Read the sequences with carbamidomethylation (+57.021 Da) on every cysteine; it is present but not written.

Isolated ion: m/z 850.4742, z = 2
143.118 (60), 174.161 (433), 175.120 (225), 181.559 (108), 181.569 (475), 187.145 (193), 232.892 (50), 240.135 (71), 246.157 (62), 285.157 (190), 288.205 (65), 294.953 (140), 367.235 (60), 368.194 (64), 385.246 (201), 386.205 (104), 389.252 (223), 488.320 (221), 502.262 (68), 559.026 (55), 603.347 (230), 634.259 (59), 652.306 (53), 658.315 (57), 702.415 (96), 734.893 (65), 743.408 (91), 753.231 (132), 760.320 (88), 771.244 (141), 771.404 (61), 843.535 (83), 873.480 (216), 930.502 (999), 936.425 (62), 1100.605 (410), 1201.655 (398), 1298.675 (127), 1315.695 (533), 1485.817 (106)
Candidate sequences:
1. TLK[Acetyl]NTK[Acetyl]GGNVDVTLR (confidence 90%)
PTMs: acetylation on K3 and acetylation on K6
Chemical formula: C72H126N22O25
Calculated mass: 1698.9264 Da
Precursor error: +4.3 ppm
Matched intensity: 69%
Source protein: Helicase SEN1 (SEN1, Q00416)
Precursor neutral mass: 1698.934 Da
Annotation:
143.118  imm. K(ac)
175.120  y(1)
187.145  a(2)
285.157  int(K[Acetyl]N)
288.205  y(2)
367.235  b(3)-H2O
368.194  int(K[Acetyl]NT-H2O)
385.246  b(3)
386.205  int(K[Acetyl]NT)
389.252  y(3)
488.320  y(4)
603.347  y(5)
702.415  y(6)
734.893  y(13)-NH3++
743.408  y(13)++
873.480  y(8)
930.502  y(9)
1100.605  y(10)
1201.655  y(11)
1298.675  y(12)-NH3
1315.695  y(12)
1485.817  y(13)

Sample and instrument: Derived from Saccharomyces cerevisiae. Proteolysis: trypsin. Acquisition: HCD on Orbitrap Eclipse.